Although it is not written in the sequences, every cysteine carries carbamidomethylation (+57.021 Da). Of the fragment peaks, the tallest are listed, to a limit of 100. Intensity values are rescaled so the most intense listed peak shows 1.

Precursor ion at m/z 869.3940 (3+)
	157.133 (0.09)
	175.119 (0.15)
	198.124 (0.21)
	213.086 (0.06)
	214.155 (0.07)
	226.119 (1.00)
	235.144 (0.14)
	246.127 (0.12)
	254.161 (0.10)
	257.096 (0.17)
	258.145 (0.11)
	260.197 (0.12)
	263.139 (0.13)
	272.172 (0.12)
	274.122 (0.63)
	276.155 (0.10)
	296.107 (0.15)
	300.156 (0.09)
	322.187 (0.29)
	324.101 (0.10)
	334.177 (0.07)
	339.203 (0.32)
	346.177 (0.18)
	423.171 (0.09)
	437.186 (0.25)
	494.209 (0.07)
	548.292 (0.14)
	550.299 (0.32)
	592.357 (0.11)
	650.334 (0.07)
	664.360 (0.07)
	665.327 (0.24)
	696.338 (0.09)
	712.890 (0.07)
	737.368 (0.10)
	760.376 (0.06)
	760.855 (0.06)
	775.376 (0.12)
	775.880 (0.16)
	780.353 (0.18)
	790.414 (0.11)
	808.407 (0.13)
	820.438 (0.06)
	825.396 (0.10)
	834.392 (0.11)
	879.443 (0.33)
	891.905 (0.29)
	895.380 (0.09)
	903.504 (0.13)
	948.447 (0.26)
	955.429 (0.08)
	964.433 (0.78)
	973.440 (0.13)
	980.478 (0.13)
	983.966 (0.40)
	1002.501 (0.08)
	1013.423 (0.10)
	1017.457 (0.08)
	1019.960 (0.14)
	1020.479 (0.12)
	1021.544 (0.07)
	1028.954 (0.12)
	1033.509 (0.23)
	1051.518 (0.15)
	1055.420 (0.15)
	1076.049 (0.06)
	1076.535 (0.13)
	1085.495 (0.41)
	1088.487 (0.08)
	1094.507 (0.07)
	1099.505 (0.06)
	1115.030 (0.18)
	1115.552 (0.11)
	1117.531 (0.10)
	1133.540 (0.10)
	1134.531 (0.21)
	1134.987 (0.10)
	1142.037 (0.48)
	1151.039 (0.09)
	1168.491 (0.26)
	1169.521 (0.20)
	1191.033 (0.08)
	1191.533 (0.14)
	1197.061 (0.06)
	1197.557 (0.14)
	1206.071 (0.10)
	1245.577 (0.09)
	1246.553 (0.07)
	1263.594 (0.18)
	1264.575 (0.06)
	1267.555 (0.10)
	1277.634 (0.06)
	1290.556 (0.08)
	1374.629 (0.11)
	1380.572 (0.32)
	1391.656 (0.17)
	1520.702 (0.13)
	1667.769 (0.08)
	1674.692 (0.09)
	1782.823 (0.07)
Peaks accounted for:
ion	m/z
y1 +R	175.12
y2 +F	322.19
y4 +VE	550.30
y5 +D	665.33
y6 +D	780.35
y7 +D	895.38
y8 +C	1055.42
y9 +L	1168.49
y11 +PD	1380.57
y16++	1013.42
y19++ +ILE	1191.03
b2 +PQ	226.12
b3 +I	339.20
y16-H3PO4++	964.43
y18-H3PO4++	1085.50
y19-H3PO4++	1142.04
y20-H3PO4++	1206.07
y20-NH3++	1246.55
a2	198.12
y19++ iso1	1191.53
Best candidate: PQILEPRPQS(ph)PDLCDDDVEFR, 0.99
Modified residues: phosphorylation on S10; Elemental formula: C108H169N30O41PS; Monoisotopic mass: 2605.1520 Da; Precursor error: +3.1 ppm; Matched intensity: 36%; Backbone bonds with an ion: 12 of 20

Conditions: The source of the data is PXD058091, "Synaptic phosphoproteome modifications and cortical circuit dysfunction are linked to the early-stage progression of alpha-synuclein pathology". The sample was sourced from Mus musculus. The sample: strain: C57; material: sensorimotor cortex homogenate; treatment: alpha-synuclein preformed fibrils; time: 3 months post-injection; extract: phosphopeptide enrichment (PolyMAC). Protein digestion was performed with trypsin. Fragmentation by HCD; spectra measured on Orbitrap Fusion Lumos.